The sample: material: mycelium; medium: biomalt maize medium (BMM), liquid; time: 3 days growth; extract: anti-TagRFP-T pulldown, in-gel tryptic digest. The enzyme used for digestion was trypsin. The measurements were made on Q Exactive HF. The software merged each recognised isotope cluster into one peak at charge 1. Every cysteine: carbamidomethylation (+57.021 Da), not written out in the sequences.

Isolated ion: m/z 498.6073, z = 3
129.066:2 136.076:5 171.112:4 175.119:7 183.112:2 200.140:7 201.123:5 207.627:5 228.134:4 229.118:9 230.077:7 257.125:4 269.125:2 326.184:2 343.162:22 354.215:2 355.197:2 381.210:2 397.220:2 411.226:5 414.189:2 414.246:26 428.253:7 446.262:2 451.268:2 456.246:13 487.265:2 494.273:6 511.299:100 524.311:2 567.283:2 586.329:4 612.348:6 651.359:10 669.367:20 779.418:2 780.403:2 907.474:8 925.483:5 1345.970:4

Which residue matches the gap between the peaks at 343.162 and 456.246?
That is a gap of 113.084, so it matches leucine or isoleucine (L/I) (residue mass 113.084).

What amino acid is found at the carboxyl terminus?
Arginine [R].

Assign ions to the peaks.
175.119 -> y1+, 414.246 -> y4+, 207.627 -> y4++, 511.299 -> y5+, 612.348 -> y6+, 669.367 -> y7+, 925.483 -> y10+, 229.118 -> b2+, 343.162 -> b3+, 456.246 -> b4+, 397.220 -> y4-NH3+, 494.273 -> y5-NH3+, 651.359 -> y7-H2O+, 326.184 -> y7-H2O++, 779.418 -> y8-H2O+, 780.403 -> y8-NH3+, 907.474 -> y10-H2O+, 201.123 -> a2+, 428.253 -> a4+, 129.066 -> internal GA, 171.112 -> internal IG, 200.140 -> internal NL-CO, 228.134 -> internal NL, 230.077 -> internal DN, 257.125 -> internal GAQ

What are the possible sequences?
IDNLIGAQGTPPAAR
Probability correct: 99%

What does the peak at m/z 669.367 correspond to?
m/z: 669.367 | Ion: y7+ | Description: the last 7 residues (GTPPAAR), charge 1+

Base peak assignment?
m/z 511.299 is assigned as y5+, that is, the last 5 residues (PPAAR), charge 1+.